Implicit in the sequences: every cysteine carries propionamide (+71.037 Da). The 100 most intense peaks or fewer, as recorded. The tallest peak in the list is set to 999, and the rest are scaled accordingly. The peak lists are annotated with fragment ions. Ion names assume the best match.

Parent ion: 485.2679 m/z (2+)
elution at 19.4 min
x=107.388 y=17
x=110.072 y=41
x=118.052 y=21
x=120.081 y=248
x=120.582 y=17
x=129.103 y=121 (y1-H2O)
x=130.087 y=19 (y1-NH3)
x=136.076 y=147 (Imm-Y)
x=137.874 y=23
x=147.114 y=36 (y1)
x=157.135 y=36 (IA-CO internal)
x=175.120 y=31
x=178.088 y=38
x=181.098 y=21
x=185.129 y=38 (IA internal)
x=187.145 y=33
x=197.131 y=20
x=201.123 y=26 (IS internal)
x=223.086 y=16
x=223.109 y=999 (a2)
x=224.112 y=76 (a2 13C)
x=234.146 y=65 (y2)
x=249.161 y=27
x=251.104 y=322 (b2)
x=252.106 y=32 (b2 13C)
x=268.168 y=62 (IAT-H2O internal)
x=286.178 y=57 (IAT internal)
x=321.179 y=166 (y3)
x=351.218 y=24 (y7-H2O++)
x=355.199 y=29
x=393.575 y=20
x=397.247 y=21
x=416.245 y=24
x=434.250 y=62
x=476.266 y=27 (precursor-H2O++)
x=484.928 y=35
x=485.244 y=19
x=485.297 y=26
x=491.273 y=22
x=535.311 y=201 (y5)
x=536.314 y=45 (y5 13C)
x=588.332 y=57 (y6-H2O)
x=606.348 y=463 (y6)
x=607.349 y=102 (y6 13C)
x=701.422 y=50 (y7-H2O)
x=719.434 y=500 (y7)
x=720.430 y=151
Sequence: SYIATISSK
Estimated confidence: 0.99
Modified residues: none
Explained intensity: 79%
Bonds covered: 6 of 8
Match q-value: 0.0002
Precursor neutral mass: 968.521 Da
Stretches of unproven order: S1-Y2, T5-I6

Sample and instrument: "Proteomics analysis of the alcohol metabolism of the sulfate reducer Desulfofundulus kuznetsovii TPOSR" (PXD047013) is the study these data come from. Origin (species): Desulfofundulus sp. TPOSR. Cleavage enzyme: trypsin. Instrument and fragmentation method: Orbitrap Exploris 480, HCD.